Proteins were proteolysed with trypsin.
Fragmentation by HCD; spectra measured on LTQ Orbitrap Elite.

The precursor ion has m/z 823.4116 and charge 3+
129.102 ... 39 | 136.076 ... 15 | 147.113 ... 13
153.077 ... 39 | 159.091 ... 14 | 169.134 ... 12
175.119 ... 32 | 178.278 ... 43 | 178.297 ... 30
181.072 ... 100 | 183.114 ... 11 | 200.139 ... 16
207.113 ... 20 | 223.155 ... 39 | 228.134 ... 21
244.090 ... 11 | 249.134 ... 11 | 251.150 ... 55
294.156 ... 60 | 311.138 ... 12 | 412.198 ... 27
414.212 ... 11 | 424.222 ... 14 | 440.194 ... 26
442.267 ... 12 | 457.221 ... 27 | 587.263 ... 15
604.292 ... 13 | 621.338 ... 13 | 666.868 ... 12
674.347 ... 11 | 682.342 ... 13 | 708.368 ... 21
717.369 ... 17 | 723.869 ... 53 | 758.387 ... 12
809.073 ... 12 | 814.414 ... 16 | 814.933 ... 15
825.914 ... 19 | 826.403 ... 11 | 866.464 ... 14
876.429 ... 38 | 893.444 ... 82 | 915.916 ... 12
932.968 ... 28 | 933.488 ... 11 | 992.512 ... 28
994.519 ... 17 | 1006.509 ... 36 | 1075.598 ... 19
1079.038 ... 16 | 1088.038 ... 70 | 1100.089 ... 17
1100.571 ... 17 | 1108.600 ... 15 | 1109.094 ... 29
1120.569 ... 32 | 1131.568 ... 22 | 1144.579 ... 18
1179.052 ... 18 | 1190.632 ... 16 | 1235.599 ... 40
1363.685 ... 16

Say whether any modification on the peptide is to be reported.
Affirmative: carbamylation on the N-terminus.

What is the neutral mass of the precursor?
That works out to 2467.213 Da: (m/z − 1.00728) × 3.

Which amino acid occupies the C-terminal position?
Arginine, written R.

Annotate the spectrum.
136.076 immonium Y
153.077 a1
175.119 y1
181.072 b1
200.139 internal-QV-CO
228.134 internal-QV
294.156 b2
311.138 internal-YF
424.222 internal-IYF
457.221 b3
604.292 b4
621.338 y5
682.342 y12(2+)
708.368 y6
717.369 b5
723.869 y13-H2O(2+)
825.914 y15(2+)
876.429 y16(2+)
893.444 y8
932.968 y17(2+)
992.512 y9
1006.509 y18(2+)
1079.038 y19-H2O(2+)
1088.038 y19(2+)
1120.569 y10
1144.579 y20(2+)
1235.599 y11
1363.685 y12

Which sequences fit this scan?
1. (carb)-HIYFITGETKDQVANSAFVER (probable, 85%)
2. anything else (outside chance, 15%)

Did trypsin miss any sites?
1, C-terminal to K10.

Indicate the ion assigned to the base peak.
The ion observed at m/z 181.072 is b1. It represents the first residue (H), charge 1+.

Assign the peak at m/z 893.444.
At m/z 893.444 the ion is y8, which denotes the last 8 residues (ANSAFVER), charge 1+.

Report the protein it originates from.
Heat shock protein HSP 90-alpha (Hsp90aa1, P07901), residues 491 to 511.